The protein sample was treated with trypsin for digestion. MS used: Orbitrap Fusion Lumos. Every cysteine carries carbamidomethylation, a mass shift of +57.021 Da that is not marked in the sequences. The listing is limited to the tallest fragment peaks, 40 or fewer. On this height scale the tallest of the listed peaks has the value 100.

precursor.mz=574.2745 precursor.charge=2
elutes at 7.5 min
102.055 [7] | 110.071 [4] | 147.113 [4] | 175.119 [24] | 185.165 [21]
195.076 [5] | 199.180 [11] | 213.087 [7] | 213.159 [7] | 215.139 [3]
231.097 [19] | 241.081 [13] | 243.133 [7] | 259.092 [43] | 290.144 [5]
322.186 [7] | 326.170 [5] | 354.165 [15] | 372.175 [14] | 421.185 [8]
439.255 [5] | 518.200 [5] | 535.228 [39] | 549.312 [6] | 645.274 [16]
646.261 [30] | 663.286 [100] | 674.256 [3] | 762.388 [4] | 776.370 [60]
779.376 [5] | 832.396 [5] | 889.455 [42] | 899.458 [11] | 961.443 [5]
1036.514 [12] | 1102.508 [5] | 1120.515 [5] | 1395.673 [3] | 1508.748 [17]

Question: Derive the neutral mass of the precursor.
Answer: 1146.534 Da; that is (m/z − 1.00728) times 2.

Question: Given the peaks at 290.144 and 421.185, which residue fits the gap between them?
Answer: The difference is 131.041, which corresponds to methionine (M), residue mass 131.040.

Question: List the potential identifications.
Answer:
- EELIQNMDR (prob. 0.99)

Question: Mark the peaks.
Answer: y1 (175.12) | y2 (290.14) | y3 (421.19) | y4 (535.23) | y5 (663.29) | y6 (776.37) | y7 (889.46) | b2 (259.09) | b3 (372.18) | y4-NH3 (518.20) | y5-H2O (645.27) | y5-NH3 (646.26) | b2-H2O (241.08) | b3-H2O (354.17) | a1 (102.06) | a2 (231.10) | int. EL-CO (215.14) | int. EL (243.13)
Likely interfering peptide: LVLEMVHHNTASLEK (3+), giving y1 (147.11) | b2 (213.16) | y8 (899.46) | y9 (1036.51) | y12 (1395.67) | y13 (1508.75)